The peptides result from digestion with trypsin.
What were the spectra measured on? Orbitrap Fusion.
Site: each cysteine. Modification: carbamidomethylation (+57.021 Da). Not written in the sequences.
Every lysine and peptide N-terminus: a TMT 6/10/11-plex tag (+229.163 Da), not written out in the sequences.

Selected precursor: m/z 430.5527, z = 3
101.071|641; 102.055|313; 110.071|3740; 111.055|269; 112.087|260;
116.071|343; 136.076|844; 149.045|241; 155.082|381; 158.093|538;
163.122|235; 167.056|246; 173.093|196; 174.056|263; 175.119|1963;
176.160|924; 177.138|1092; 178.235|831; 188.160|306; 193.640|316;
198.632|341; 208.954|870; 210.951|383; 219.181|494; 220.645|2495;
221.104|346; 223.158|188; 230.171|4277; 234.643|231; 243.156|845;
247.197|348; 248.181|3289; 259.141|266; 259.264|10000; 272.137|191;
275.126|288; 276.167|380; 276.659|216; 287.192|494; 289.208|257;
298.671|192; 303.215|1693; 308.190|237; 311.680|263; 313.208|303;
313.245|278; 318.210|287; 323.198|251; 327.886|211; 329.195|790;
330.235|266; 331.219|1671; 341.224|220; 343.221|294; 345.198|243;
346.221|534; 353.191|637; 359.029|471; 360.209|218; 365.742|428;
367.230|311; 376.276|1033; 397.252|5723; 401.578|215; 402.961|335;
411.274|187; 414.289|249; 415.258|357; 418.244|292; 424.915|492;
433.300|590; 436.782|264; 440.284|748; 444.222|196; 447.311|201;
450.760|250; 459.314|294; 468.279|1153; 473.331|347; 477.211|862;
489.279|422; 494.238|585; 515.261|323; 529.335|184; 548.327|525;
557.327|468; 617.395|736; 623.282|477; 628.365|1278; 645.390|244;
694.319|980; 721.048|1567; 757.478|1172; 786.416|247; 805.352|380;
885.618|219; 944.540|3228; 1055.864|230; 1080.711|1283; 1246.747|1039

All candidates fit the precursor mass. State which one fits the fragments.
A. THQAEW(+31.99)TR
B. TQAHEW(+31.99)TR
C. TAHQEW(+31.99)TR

A = THQAEW(+31.99)TR. b and y ion matches: 9 for A, 5 for B and 5 for C.

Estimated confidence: 90%
What each peak is:
- 101.071: imm. Q
- 102.055: imm. E
- 110.071: imm. H
- 112.087: imm. R-NH3
- 158.093: y1-NH3
- 175.119: y1
- 230.171: cleaved tag
- 234.643: b2++
- 259.141: y2-NH3
- 276.167: y2
- 298.671: b3++
- 331.219: b1
- 440.284: a2
- 468.279: b2
- 477.211: y3-NH3
- 494.238: y3
- 623.282: y4
- 694.319: y5
- 805.352: y6-NH3